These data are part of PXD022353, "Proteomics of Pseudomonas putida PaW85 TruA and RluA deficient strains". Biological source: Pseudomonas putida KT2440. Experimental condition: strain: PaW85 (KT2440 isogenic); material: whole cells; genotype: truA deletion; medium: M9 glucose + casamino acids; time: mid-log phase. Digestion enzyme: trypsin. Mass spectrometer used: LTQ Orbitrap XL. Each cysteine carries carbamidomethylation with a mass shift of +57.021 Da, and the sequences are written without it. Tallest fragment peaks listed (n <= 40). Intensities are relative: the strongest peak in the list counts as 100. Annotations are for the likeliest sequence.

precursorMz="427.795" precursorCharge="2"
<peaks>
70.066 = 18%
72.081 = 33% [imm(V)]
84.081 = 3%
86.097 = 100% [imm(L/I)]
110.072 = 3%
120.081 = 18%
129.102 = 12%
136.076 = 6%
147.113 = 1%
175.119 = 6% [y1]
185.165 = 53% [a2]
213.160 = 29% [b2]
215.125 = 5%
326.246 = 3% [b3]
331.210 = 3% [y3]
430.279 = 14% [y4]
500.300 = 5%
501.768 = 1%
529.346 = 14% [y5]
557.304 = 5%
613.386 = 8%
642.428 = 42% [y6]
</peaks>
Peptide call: VILVVGVR - 99%
Elemental formula: C40H75N11O9; Monoisotopic mass: 853.5749 Da; Intensity explained: 77%; Bond coverage: 5 of 7; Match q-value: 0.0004; Taxon: Pseudomonas putida; Neutral mass: 853.575 Da; Order taken from the database: V1-I2, G6-V7